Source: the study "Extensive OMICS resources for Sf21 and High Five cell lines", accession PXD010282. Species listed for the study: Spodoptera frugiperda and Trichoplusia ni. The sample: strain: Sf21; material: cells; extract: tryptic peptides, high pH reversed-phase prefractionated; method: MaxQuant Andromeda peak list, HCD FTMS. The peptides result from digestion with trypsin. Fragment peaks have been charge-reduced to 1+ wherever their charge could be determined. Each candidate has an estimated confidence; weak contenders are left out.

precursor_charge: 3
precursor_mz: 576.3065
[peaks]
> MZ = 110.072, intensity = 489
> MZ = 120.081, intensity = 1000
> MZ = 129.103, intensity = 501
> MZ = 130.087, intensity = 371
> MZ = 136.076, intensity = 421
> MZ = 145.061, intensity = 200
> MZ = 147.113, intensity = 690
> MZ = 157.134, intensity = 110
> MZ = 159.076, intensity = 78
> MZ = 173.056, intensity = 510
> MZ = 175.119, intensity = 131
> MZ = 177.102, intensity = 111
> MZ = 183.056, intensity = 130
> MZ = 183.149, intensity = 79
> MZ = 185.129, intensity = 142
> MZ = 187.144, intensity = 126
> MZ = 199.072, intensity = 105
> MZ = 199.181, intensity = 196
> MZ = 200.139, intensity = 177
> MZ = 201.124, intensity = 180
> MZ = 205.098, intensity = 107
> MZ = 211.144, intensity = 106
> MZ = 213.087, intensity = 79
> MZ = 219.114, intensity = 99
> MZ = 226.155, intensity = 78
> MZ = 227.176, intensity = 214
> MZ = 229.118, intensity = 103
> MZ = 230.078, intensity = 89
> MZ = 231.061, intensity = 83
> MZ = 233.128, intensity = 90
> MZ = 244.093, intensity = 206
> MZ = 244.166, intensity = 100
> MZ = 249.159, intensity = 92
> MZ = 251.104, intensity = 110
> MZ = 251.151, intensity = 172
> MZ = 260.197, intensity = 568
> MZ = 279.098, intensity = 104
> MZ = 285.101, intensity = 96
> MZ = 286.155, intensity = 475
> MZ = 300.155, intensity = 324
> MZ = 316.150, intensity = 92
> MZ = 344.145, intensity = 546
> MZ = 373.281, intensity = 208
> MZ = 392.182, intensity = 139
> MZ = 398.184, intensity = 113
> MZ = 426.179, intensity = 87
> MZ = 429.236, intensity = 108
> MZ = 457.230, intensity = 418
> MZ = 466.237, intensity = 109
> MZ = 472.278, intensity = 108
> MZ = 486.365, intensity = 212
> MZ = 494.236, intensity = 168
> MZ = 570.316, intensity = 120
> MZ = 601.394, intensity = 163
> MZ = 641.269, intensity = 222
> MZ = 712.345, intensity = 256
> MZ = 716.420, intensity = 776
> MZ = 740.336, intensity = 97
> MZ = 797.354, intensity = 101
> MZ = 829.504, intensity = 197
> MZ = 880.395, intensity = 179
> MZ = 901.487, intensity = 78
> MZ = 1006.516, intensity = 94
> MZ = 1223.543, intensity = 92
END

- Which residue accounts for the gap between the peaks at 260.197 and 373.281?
  The gap equals 113.084 and corresponds to leucine or isoleucine (L/I), which has a residue mass of 113.084.

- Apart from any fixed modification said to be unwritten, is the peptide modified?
  Yes, it carries oxidation on M6 and deamidation on N11.

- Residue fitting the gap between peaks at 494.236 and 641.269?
  gap=147.033; residue=methionine (M) with oxidation; residue mass=147.035

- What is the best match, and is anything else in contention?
  1) DGALHM[Oxidation]VGTLN[Deamidated]DILIK (prob. 99%)

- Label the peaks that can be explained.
  y6 (716.420) | y1 (147.113) | y2 (260.197) | LN[Deamidated]D internal (344.145) | b2 (173.056) | y1-H2O (129.103) | H immonium (110.072) | LN[Deamidated]DI internal (457.230) | y1-NH3 (130.087) | a7 (712.345) | b6 (641.269) | IL internal (227.176) | y4 (486.365) | y3 (373.281) | b3 (244.093) | a2 (145.061) | y7 (829.504) | IL-CO internal (199.181) | LN[Deamidated]-CO internal (201.124) | b9-H2O (880.395) | LH internal (251.151) | b5 (494.236) | y5 (601.394) | AL internal (185.129) | y3 2+ (187.144) | LHM[Oxidation] internal (398.184) | AL-CO internal (157.134) | LN[Deamidated] internal (229.118) | b8 (797.354) | b7 (740.336) | HM[Oxidation] internal (285.101) | b12-H2O (1223.543) | N[Deamidated]D internal (231.061) | GT internal (159.076)